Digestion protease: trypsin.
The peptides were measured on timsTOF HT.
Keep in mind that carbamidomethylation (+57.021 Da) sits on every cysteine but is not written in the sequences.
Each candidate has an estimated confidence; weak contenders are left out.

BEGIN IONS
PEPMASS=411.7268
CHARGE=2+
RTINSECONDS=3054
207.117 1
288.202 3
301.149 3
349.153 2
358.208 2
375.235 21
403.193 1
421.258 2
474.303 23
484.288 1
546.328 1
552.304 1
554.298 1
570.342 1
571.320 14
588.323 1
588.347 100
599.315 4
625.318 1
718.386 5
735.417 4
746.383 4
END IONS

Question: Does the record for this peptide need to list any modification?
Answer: No, none.

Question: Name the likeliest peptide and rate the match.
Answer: SFNVSLR (confidence 99%)

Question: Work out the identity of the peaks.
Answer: 288.202 = y2 | 301.149 = int. NVS | 349.153 = b3 | 358.208 = y3-NH3 | 375.235 = y3 | 474.303 = y4 | 571.320 = y5-NH3 | 588.347 = y5 | 718.386 = y6-NH3 | 735.417 = y6

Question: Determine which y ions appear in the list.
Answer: y2, y3, y4, y5 and y6.

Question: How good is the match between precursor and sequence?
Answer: Taking 411.7271 as the calculated m/z, the error equals -0.6 ppm.